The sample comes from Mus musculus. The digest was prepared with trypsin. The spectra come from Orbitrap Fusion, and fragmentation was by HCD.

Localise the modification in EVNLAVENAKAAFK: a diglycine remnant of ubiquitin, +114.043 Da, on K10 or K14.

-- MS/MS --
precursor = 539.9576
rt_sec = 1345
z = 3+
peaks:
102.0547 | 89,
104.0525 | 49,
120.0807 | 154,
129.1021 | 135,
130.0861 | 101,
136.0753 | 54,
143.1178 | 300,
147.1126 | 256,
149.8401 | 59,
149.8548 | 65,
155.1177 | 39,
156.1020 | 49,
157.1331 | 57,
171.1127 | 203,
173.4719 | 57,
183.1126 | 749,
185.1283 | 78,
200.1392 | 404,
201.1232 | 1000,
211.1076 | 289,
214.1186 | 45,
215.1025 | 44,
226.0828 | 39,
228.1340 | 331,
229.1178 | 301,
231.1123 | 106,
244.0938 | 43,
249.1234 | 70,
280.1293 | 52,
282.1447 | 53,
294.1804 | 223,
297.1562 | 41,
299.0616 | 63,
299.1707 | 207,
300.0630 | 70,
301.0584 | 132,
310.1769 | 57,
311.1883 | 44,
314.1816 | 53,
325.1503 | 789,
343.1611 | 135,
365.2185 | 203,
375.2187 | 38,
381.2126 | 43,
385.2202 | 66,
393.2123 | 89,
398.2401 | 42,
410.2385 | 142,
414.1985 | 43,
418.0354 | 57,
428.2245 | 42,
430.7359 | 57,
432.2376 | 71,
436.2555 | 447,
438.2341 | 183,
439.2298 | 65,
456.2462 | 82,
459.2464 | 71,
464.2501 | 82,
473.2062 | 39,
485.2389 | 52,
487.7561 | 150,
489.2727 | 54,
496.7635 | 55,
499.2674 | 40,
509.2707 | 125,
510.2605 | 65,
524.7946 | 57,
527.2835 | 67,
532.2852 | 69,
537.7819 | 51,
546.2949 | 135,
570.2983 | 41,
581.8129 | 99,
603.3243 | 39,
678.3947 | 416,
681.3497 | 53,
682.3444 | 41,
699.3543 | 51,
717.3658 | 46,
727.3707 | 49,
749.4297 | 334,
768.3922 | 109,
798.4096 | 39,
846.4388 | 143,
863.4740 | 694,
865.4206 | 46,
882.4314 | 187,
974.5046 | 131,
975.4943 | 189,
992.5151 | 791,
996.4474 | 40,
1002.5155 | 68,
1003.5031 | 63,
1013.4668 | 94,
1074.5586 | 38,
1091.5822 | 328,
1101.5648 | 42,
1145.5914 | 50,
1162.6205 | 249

K10 bears the modification, and the peptide is EVNLAVENAK[GG]AAFK. The modification must be on K10, not on K14, to fit y1 at 147.1126, y3(2+) at 183.1126 and y4 at 436.2555.

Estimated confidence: almost certain, 99%
Matched peaks: 102.0547 [a1], 120.0807 [immonium F], 129.1021 [y1-H2O], 130.0861 [y1-NH3], 143.1178 [int AV-CO], 147.1126 [y1], 157.1331 [int LA-CO], 171.1127 [int AV], 183.1126 [y3(2+)], 185.1283 [int LA], 200.1392 [int NL-CO], 201.1232 [a2], 211.1076 [b2-H2O], 214.1186 [int VN], 226.0828 [int EN-H2O], 228.1340 [int NL], 229.1178 [b2], 244.0938 [int EN], 294.1804 [y2], 299.1707 [int NLA], 314.1816 [int AK[GG]], 325.1503 [b3-H2O], 343.1611 [b3], 365.2185 [y3], 375.2187 [y6(2+)], 385.2202 [int AK[GG]A], 398.2401 [int VNLA], 414.1985 [int AVEN], 428.2245 [int NAK[GG]], 432.2376 [y7(2+)], 436.2555 [y4], 438.2341 [b4-H2O], 456.2462 [b4], 487.7561 [y8-H2O(2+)], 496.7635 [y8(2+)], 509.2707 [b5-H2O], 510.2605 [b5-NH3], 527.2835 [b5], 532.2852 [int K[GG]AAF], 537.7819 [y9-NH3(2+)], 546.2949 [y9(2+)], 581.8129 [y10(2+)], 678.3947 [y5], 727.3707 [b13-H2O(2+)], 749.4297 [y6], 846.4388 [y7-NH3], 863.4740 [y7], 974.5046 [y8-H2O], 975.4943 [y8-NH3], 992.5151 [y8], 1074.5586 [y9-NH3], 1091.5822 [y9], 1145.5914 [y10-NH3], 1162.6205 [y10]